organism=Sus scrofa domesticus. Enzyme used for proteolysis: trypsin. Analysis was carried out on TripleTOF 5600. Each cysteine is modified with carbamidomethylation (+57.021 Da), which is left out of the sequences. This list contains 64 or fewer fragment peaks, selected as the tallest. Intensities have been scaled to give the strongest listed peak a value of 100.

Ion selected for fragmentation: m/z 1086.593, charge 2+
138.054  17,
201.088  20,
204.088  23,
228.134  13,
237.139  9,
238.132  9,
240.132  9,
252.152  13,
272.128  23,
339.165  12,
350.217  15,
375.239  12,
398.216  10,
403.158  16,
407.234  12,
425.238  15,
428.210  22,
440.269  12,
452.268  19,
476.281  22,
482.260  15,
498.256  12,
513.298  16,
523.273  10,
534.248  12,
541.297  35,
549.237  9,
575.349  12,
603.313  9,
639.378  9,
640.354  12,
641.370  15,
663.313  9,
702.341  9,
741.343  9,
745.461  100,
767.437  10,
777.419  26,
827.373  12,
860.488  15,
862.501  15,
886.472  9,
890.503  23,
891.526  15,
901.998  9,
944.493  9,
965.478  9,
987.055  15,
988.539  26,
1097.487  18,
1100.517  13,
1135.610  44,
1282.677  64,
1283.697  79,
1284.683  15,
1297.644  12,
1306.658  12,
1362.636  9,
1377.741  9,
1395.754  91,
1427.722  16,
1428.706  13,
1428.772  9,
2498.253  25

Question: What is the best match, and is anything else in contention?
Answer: AEAVGLVHLFFQDGLVTVTR (prob. 0.99)

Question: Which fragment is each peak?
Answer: 375.239 (y3), 476.281 (y4), 575.349 (y5), 745.461 (y7), 860.488 (y8), 988.539 (y9), 1135.610 (y10), 1282.677 (y11), 1395.754 (y12), 201.088 (b2), 272.128 (b3), 428.210 (b5), 541.297 (b6), 777.419 (b8), 890.503 (b9), 1427.722 (b13), 1377.741 (y12-H2O), 513.298 (a6), 228.134 (int. AVG), 350.217 (int. LVH), 398.216 (int. HLF)

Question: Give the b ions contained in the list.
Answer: b2, b3, b5, b6, b8, b9 and b13.